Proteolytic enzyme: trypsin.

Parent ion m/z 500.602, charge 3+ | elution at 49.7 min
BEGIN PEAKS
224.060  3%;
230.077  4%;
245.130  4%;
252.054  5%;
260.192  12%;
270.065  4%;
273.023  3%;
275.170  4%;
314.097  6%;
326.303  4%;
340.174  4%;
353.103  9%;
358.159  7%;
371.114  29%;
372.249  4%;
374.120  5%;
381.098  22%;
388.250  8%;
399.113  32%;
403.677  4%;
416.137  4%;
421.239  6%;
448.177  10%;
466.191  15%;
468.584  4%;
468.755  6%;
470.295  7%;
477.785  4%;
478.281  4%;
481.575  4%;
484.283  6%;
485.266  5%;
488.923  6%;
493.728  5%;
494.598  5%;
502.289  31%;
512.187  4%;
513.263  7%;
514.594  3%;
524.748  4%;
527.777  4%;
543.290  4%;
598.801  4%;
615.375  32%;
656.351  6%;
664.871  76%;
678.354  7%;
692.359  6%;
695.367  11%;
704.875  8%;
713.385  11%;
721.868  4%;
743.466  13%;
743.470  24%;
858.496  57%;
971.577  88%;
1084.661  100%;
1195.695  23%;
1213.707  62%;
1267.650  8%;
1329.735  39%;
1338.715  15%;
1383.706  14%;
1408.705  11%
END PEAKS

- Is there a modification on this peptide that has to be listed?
  None.

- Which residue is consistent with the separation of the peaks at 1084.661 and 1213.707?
  Delta = 129.046; match: glutamate (E) (residue mass 129.043).

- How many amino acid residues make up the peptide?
  Length: 14 residues.

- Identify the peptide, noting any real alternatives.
  GNDELLDKINGALK
Est. probability: 99%

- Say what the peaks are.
  y2 = 260.192, y4 = 388.250, y5 = 502.289, y6 = 615.375, y7 = 743.470, y8 = 858.496, y9 = 971.577, y10 = 1084.661, y11 = 1213.707, y12²⁺ = 664.871, b4 = 416.137, y5-NH3 = 485.266, y8-NH3²⁺ = 421.239, y9-NH3²⁺ = 477.785, y11-H2O = 1195.695, y12-NH3²⁺ = 656.351, y13-NH3²⁺ = 713.385, b3-NH3 = 270.065, b4-NH3 = 399.113, b5-NH3 = 512.187, precursor-H2O³⁺ = 494.598, internal ND = 230.077, internal DEL = 358.159, internal LLDK = 470.295

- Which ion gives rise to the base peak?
  The ion y10 accounts for m/z 1084.661: the last 10 residues (LLDKINGALK), charge 1+.

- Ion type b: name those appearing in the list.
  b4.

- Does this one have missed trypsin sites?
  The count is 1, after K8.

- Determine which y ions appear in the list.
  y2, y4, y5, y6, y7, y8, y9, y10, y11 and y12.